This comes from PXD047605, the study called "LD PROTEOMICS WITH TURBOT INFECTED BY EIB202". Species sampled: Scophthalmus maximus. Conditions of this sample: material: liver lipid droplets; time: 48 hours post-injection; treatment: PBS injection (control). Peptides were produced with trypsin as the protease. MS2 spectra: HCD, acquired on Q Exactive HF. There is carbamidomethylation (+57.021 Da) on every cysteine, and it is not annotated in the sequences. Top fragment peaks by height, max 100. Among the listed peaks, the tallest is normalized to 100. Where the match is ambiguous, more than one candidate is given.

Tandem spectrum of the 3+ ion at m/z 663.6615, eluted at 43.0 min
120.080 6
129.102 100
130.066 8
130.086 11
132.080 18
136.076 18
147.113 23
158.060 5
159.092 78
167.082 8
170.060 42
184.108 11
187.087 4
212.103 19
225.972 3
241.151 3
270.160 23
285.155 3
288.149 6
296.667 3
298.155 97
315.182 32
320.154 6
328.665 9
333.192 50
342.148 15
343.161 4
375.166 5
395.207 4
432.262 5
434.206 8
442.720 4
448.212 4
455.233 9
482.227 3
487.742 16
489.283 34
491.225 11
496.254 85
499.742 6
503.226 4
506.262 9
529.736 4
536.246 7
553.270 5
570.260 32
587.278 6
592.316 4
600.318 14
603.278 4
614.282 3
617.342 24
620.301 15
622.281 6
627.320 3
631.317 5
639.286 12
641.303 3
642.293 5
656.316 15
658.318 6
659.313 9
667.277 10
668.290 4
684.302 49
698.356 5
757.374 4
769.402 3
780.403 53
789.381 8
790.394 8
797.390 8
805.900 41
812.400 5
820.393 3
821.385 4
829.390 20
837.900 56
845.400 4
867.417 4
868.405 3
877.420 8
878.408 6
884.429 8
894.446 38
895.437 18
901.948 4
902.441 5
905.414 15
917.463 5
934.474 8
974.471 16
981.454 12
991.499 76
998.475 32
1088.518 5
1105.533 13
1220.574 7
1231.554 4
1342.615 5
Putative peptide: WKPPM[Oxidation]IDNPNYQGVWK (confidence 0.95)
Mods: oxidation on M5; Elemental formula: C93H133N23O24S; Intensity explained: 79%; Bonds covered: 14 of 15; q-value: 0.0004; Measured neutral mass: 1987.963 Da; Order taken from the database: P4-M5
Peak assignments: 147.113 (y1) | 333.192 (y2) | 432.262 (y3) | 489.283 (y4) | 617.342 (y5) | 780.403 (y6) | 894.446 (y7) | 991.499 (y8) | 496.254 (y8++) | 1105.533 (y9) | 553.270 (y9++) | 1220.574 (y10) | 789.381 (y13++) | 837.900 (y14++) | 901.948 (y15++) | 315.182 (b2) | 656.316 (b5) | 328.665 (b5++) | 769.402 (b6) | 884.429 (b7) | 442.720 (b7++) | 998.475 (b8) | 499.742 (b8++) | 129.102 (y1-H2O) | 130.086 (y1-NH3) | 600.318 (y5-NH3) | 877.420 (y7-NH3) | 974.471 (y8-NH3) | 487.742 (y8-NH3++) | 1088.518 (y9-NH3) | 658.318 (y11-H2O++) | 757.374 (y13-CH4SO++) | 805.900 (y14-CH4SO++) | 829.390 (y14-NH3++) | 298.155 (b2-NH3) | 395.207 (b3-NH3) | 320.154 (b5-NH3++) | 867.417 (b7-NH3) | 434.206 (b7-NH3++) | 934.474 (b8-CH4SO) | 981.454 (b8-NH3) | 491.225 (b8-NH3++) | 184.108 (NP-CO internal) | 212.103 (NP internal) | 285.155 (QGV internal) | 342.148 (PPM[Oxidation] internal) | 343.161 (IDN internal) | 375.166 (PNY internal) | 455.233 (PPM[Oxidation]I internal) | 503.226 (PNYQ internal) | 570.260 (PPM[Oxidation]ID internal) | 659.313 (PNYQGV internal) | 684.302 (PPM[Oxidation]IDN internal) | 136.076 (Imm-Y) | 159.092 (Imm-W)